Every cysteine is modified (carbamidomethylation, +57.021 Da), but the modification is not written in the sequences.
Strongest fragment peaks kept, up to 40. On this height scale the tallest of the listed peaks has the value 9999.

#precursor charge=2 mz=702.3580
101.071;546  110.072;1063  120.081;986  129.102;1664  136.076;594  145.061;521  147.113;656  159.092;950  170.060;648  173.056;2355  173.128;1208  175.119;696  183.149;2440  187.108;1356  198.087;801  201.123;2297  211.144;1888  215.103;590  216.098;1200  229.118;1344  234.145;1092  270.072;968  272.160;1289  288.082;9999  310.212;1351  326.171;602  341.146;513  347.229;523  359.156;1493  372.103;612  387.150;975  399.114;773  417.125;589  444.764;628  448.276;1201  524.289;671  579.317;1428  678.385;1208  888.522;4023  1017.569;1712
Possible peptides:
  DGDVEPIVMTLSK - 0.99
Monoisotopic mass: 1402.7014 Da; Bonds covered: 10 of 12; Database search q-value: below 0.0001; Order not fixed by the main ion series: D1-G2, P6-I7
What each peak is:
101.071;546[unknown]  110.072;1063[unknown]  120.081;986[unknown]  129.102;1664[y(1)-H2O]  136.076;594[unknown]  145.061;521[a(2)]  147.113;656[y(1)]  159.092;950[unknown]  170.060;648[unknown]  173.056;2355[b(2)]  173.128;1208[int LS-CO]  175.119;696[unknown]  183.149;2440[int PI-CO]  187.108;1356[int DV-CO]  198.087;801[unknown]  201.123;2297[int LS]  211.144;1888[int PI]  215.103;590[int DV]  216.098;1200[unknown]  229.118;1344[int VE]  234.145;1092[y(2)]  270.072;968[b(3)-H2O]  272.160;1289[unknown]  288.082;9999[b(3)]  310.212;1351[int PIV]  326.171;602[int VEP]  341.146;513[unknown]  347.229;523[y(3)]  359.156;1493[a(4)]  372.103;612[unknown]  387.150;975[b(4)]  399.114;773[unknown]  417.125;589[unknown]  444.764;628[y(8)++]  448.276;1201[y(4)]  524.289;671[unknown]  579.317;1428[y(5)]  678.385;1208[y(6)]  888.522;4023[y(8)]  1017.569;1712[y(9)]

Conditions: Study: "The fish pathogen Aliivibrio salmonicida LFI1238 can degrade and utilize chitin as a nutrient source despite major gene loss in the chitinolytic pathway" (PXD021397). The sample was obtained from Aliivibrio salmonicida LFI1238. Protease: trypsin. Instrument: Q Exactive; fragmentation: HCD.